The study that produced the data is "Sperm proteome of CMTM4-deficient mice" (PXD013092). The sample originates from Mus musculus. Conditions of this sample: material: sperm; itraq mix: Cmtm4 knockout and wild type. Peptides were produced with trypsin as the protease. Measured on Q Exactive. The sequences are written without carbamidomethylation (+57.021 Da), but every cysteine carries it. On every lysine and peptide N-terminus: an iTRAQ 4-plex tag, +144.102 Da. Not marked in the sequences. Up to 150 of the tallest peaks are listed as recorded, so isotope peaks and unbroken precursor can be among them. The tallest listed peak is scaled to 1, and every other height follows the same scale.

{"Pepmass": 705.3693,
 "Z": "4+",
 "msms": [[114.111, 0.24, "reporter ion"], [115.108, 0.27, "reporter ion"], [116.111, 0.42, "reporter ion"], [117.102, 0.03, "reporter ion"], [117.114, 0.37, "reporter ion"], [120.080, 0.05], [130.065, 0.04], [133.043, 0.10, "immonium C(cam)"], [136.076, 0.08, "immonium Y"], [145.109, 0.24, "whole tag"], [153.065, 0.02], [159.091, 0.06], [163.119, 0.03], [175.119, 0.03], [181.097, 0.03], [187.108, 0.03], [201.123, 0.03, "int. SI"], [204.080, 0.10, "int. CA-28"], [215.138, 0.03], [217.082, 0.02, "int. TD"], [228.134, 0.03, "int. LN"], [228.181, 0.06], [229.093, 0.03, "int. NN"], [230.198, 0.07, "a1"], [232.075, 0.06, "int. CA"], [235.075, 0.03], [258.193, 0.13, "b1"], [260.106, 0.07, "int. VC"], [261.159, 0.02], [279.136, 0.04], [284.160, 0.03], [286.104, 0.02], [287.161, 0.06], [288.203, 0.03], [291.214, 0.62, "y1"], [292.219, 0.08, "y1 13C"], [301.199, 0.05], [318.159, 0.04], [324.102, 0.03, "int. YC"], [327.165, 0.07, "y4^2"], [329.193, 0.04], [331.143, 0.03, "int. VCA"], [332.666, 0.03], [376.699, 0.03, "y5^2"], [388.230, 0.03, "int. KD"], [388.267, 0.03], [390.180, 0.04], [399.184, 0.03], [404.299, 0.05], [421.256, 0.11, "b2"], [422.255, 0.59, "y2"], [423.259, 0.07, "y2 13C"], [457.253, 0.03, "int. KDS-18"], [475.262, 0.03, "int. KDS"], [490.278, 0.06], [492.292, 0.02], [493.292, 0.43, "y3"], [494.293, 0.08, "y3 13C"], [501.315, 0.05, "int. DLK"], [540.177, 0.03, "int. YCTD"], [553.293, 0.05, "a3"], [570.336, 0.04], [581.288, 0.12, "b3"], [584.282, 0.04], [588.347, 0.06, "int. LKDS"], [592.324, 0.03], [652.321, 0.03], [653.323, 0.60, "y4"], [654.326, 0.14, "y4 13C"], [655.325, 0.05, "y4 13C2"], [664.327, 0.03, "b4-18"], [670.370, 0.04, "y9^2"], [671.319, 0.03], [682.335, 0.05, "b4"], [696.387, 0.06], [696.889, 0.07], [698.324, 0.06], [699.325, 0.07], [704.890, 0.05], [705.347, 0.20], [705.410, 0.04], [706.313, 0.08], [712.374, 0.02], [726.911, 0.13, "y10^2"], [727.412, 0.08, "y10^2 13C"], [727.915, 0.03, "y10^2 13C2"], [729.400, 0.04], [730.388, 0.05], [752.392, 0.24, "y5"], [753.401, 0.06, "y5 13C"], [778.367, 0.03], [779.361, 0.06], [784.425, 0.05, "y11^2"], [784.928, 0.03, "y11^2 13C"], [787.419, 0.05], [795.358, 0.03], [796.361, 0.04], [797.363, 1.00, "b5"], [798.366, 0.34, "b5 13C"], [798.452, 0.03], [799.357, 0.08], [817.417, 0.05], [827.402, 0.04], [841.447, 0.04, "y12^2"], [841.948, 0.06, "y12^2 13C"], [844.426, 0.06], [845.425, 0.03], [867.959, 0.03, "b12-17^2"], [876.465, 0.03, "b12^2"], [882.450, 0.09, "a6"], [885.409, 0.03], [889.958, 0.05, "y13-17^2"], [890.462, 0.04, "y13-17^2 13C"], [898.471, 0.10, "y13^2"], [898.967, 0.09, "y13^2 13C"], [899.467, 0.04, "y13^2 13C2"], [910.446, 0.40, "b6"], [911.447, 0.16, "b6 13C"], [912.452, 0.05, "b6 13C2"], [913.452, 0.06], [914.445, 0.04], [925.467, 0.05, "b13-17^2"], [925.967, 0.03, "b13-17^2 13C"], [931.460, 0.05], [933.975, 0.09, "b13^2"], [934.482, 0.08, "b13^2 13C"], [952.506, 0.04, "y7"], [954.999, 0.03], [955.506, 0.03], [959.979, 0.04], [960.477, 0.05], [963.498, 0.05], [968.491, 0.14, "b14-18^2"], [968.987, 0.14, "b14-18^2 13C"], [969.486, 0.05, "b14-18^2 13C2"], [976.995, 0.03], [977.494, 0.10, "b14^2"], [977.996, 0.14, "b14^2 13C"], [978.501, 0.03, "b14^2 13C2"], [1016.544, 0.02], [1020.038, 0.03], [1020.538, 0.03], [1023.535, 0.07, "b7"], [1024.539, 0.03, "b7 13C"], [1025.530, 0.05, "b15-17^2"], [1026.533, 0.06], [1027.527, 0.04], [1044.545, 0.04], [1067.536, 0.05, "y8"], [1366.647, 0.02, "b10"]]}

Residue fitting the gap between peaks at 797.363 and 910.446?
Subtraction gives 113.083, which matches the residue mass of leucine or isoleucine (L/I) (113.084).

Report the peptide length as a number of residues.
20 amino acid residues.

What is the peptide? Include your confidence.
IYCTDLLNNDLKDSIVCAMK, probability 99%

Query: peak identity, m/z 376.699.
Assignment for m/z 376.699: y5^2, i.e. the last 5 residues (VCAMK), charge 2+.

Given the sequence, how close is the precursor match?
m/z calculated: 705.3683. Resulting error: +1.4 ppm.

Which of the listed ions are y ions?
y1, y2, y3, y4, y5, y7, y8, y9, y10, y11, y12 and y13.

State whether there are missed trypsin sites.
Missed after K12; count 1.